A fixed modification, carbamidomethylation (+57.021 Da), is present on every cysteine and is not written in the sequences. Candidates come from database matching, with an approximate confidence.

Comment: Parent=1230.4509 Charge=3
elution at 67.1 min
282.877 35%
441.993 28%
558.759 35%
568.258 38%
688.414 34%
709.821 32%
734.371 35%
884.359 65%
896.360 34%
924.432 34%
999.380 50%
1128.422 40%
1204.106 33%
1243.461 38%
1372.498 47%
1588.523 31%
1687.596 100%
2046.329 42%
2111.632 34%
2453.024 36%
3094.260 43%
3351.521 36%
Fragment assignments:
y4 568.258
y8 884.359
y9 999.380
y10 1128.422
y11 1243.461
y12 1372.498
y15 1687.596
Potential peptides:
1) SKNDSAEDFGSDEEDNDFGEEEDEDGGSDYEEK (prob. 60%)
2) something else (prob. 40%)
Precursor neutral mass: 3688.331 Da

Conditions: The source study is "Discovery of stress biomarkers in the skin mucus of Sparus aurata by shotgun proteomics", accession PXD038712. The sample was obtained from Sparus aurata. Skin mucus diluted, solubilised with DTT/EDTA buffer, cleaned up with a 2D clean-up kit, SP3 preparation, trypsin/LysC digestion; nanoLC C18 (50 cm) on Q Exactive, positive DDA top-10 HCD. Recorded for this sample: material: skin mucus; treatment: hypoxia. For digestion, trypsin was used. Mass spectrometer used: Q Exactive.